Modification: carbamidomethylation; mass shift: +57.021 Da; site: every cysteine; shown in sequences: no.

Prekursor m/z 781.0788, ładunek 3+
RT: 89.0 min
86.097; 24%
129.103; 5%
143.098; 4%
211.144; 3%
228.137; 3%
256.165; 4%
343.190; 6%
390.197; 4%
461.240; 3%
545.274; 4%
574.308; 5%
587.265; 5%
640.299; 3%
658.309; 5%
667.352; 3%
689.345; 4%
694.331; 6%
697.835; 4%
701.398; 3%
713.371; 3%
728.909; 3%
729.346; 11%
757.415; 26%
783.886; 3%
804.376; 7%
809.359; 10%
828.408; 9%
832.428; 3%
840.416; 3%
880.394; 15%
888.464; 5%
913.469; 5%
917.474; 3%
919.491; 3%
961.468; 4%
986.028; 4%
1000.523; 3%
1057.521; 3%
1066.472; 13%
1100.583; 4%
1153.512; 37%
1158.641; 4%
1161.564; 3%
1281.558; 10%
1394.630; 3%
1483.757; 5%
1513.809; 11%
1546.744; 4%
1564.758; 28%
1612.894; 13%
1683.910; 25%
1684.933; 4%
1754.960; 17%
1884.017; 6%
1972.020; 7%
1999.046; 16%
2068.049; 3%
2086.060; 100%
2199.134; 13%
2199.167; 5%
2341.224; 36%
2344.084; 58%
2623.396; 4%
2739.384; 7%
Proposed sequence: AALSDEAAVGGLQIKLDDLAKGDA (prob. 85%); else AALSDEAAVGGLQLKLDDLAKGDA (prob. 15%)
The I/L forms fit the peaks equally well.
Modified residues: none
Theoretical neutral mass: 2340.2173 Da
Intensity explained: 54%
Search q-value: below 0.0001
Measured neutral mass: 2340.215 Da
Residues whose order the peaks leave open: G11-Q13, I14-K15, K21-A24
Labelled peaks for the first candidate: [(86.097, "imm L/I"), (228.137, "internal AVG"), (256.165, "b3"), (390.197, "y4"), (461.240, "y5"), (574.308, "y6"), (587.265, "b6"), (640.299, "b7-H2O"), (658.309, "b7"), (689.345, "y7"), (728.909, "y14^2"), (729.346, "b8"), (757.415, "y15^2"), (804.376, "y8"), (828.408, "b9"), (917.474, "y9"), (1158.641, "y11"), (1513.809, "y15"), (1612.894, "y16"), (1683.910, "y17"), (1754.960, "y18"), (1884.017, "y19"), (1999.046, "y20"), (2068.049, "y21-H2O"), (2086.060, "y21"), (2199.167, "y22"), (2341.224, "precursor")]

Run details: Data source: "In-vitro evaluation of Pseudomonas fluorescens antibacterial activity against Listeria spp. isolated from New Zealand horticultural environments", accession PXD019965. The sample comes from Pseudomonas fluorescens. Experimental condition: material: cells; medium: BHI broth; time: 24 h growth; extract: whole-cell lysate, tryptic digest. The digest was prepared with trypsin. The mass spectrometer was TripleTOF 6600.